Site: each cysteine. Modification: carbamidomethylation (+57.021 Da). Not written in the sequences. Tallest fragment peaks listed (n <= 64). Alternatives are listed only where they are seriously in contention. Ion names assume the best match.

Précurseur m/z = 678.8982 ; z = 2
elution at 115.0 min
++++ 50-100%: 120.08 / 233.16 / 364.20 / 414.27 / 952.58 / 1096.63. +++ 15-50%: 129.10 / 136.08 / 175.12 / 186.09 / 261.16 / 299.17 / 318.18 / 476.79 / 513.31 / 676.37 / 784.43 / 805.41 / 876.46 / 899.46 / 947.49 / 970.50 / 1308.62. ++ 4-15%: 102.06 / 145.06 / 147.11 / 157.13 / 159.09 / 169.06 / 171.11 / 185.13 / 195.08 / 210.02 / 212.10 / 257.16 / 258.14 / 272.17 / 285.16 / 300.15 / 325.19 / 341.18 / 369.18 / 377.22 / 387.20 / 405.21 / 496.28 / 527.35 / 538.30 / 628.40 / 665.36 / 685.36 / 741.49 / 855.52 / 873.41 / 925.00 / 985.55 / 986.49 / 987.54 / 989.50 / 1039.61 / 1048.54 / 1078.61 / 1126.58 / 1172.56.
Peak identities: y1 +K = 147.11; y4 +PGI = 414.27; y5 +L = 527.35; y6 +T = 628.40; y7 +L = 741.49; y8 +N = 855.52; y9 +P = 952.58; y9^2 = 476.79; y10 +S = 1039.61; y11 +G = 1096.63; b2 +FL = 261.16; b3 +G = 318.18; b4 +S = 405.21; y1-H2O = 129.10; y11-H2O = 1078.61; b4-H2O = 387.20; a2 = 233.16; a4 = 377.22; GS internal = 145.06; LG internal = 171.11; PN internal = 212.10; LGS internal = 258.14; PNL internal = 325.19; Imm-F = 120.08
Suggested sequence: FLGSPNLTLPGIK
Chance of being right: 99%
Modified residues: none | Chemical formula: C64H105N15O17 | Calculated mass: 1355.7813 Da | Precursor mass error: +0.4 ppm | Intensity explained: 49% | Bonds covered: 9 of 12 | Precursor neutral mass: 1355.782 Da

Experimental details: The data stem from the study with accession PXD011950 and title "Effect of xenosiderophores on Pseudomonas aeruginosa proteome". The sample was taken from Pseudomonas aeruginosa PAO1. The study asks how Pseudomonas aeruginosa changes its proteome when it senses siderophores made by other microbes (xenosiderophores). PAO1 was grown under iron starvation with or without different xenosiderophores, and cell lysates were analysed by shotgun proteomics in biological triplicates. Recorded for this sample: strain: PAO1; material: cell lysate; medium: iron-starvation medium. Enzyme used for proteolysis: trypsin. What were the spectra measured on? Q Exactive.